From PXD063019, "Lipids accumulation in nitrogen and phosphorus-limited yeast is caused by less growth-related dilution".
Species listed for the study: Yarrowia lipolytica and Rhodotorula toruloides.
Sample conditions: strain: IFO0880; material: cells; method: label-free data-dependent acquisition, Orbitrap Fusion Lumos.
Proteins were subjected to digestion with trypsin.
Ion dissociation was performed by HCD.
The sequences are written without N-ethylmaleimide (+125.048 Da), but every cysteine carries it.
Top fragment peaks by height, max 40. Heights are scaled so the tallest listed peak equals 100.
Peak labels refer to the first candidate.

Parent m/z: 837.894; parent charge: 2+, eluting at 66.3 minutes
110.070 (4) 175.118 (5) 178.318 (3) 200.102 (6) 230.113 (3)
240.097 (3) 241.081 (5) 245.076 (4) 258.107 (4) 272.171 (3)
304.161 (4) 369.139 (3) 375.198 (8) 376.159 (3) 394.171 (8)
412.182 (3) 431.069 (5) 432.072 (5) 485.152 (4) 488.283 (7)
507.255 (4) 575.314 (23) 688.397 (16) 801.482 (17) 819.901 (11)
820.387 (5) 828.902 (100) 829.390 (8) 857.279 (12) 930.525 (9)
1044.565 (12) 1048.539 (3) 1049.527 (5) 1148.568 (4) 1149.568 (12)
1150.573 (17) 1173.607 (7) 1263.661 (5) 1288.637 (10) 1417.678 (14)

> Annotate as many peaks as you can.
175.118 y1 +R | 304.161 y2 +E | 375.198 y3 +A | 488.283 y4 +L | 575.314 y5 +S | 688.397 y6 +L | 801.482 y7 +L | 930.525 y8 +E | 1044.565 y9 +N | 1173.607 y10 +E | 1288.637 y11 +D | 1417.678 y12 +E | 258.107 b2 +QE | 240.097 b2-H2O | 241.081 b2-NH3 | 369.139 b3-H2O | 485.152 b4-NH3 | 857.279 b7-NH3 | 230.113 a2 | 245.076 ED internal

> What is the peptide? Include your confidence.
QEEDENELLSLAER, 99%

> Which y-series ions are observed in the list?
y1, y2, y3, y4, y5, y6, y7, y8, y9, y10, y11 and y12.